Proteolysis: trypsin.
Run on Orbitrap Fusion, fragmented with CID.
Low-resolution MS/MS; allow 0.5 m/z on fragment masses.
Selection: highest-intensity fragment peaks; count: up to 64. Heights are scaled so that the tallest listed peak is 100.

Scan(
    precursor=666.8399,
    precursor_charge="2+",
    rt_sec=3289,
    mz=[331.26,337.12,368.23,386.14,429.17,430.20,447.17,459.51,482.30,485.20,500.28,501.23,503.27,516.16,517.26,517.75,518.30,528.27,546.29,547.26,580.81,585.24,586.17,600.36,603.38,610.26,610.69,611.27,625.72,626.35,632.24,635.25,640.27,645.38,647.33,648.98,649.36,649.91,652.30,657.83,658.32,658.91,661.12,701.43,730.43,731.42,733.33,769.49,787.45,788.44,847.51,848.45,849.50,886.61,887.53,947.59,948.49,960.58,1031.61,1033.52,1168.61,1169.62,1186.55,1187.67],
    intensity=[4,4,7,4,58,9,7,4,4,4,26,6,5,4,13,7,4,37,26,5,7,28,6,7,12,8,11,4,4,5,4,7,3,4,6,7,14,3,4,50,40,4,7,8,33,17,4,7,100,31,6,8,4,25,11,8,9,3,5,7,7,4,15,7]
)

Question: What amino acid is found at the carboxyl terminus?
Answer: Lysine (K).

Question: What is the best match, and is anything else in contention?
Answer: EGIM(+15.99)VGPSSGAAIK
Confidence in the match: confident

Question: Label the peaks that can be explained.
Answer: 331.26 [y3 +AIK], 459.51 [y5 +GA], 730.43 [y8 +PSS], 787.45 [y9 +G], 886.61 [y10 +V], 1033.52 [y11 +M(+15.99)], 517.26 [y11^2], 447.17 [b4], 603.38 [b6 +VG], 1186.55 [b13], 429.17 [b4-18], 528.27 [b5-18], 585.24 [b6-18], 1168.61 [b13-18], 546.29 [b5 or y6], 657.83 [parent-18^2], 430.20 [b4-18 13C], 586.17 [b6-18 13C], 731.42 [y8 13C], 788.44 [y9 13C], 887.53 [y10 13C], 1169.62 [b13-18 13C], 1187.67 [b13 13C]

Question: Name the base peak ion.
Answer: The annotation at m/z 787.45 is y9, which stands for the last 9 residues (GPSSGAAIK), charge 1+.